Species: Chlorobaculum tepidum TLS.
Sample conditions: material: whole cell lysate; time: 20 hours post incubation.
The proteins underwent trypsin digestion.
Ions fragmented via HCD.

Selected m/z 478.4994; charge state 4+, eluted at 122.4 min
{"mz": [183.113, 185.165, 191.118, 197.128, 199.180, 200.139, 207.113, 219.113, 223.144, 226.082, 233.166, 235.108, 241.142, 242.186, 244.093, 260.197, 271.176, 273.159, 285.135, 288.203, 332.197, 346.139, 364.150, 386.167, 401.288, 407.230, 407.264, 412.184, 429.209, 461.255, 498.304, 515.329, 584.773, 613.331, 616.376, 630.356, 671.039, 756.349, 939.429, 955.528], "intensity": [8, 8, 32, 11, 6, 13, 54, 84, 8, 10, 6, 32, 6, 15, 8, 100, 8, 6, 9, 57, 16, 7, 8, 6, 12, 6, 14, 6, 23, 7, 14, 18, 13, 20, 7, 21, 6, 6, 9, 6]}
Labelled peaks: 183.113 b2-17 | 200.139 b2 | 271.176 y2-17 | 288.203 y2 | 401.288 y3 | 412.184 b4-17 | 429.209 b4 | 498.304 y4-17 | 515.329 y4 | 584.773 b10^2+ | 613.331 y5-17 | 630.356 y5 | 939.429 b8 | 955.528 y8-17
ID: AKNDPEFHQTLDNLLR (99%)
Modifications: none | Chemical formula: C83H131N25O27 | Error: +2.0 ppm | Backbone bonds with an ion: 8 of 15 | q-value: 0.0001 | Organism: Chlorobaculum tepidum